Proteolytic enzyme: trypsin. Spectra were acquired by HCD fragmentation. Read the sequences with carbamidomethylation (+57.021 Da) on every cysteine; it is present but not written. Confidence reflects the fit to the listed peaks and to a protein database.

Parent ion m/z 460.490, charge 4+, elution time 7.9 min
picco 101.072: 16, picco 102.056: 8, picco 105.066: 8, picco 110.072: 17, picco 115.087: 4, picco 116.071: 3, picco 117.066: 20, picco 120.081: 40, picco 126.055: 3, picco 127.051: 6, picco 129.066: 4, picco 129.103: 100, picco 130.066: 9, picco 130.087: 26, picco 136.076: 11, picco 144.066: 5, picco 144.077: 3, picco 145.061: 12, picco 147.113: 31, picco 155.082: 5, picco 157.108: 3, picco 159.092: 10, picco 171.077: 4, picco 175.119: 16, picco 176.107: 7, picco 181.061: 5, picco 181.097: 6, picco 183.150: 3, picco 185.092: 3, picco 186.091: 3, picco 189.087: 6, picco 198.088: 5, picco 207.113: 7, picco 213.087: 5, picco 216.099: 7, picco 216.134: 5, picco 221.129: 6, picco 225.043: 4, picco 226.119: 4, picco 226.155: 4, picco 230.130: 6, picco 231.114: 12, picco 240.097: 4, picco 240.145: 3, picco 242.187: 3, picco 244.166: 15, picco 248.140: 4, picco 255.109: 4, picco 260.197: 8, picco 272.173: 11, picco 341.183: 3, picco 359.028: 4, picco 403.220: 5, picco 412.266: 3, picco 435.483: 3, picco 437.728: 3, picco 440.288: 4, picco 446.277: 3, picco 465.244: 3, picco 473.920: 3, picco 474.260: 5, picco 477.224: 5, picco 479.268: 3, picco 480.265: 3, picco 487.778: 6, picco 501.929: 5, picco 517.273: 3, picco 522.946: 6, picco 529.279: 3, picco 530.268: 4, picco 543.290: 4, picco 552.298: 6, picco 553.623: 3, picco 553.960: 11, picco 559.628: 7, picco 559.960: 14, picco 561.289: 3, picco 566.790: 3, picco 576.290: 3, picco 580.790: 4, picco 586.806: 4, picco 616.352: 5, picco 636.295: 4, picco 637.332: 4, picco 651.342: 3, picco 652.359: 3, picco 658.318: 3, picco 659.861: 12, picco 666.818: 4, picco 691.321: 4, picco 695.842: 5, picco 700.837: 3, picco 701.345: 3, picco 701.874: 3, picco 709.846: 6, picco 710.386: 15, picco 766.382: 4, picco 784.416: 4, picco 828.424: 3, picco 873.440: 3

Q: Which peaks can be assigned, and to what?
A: 147.113 (y1), 260.197 (y2), 446.277 (y3), 487.778 (y7^2), 552.298 (y8^2), 659.861 (y10^2), 710.386 (y11^2), 522.946 (y12^3), 145.061 (b2), 129.103 (y1-18), 130.087 (y1-17), 242.187 (y2-18), 543.290 (y8-18^2), 651.342 (y10-17^2), 701.874 (y11-17^2), 127.051 (b2-18), 255.109 (b3-18), 117.066 (a2), 101.072 (Q immonium), 102.056 (E immonium), 120.081 (F immonium), 159.092 (W immonium)

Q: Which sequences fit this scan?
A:
- GSQFTSKEERDKWIK (0.99)

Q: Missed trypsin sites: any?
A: Yes, 3: after K7, R10 and K12.

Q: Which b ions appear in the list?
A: b2.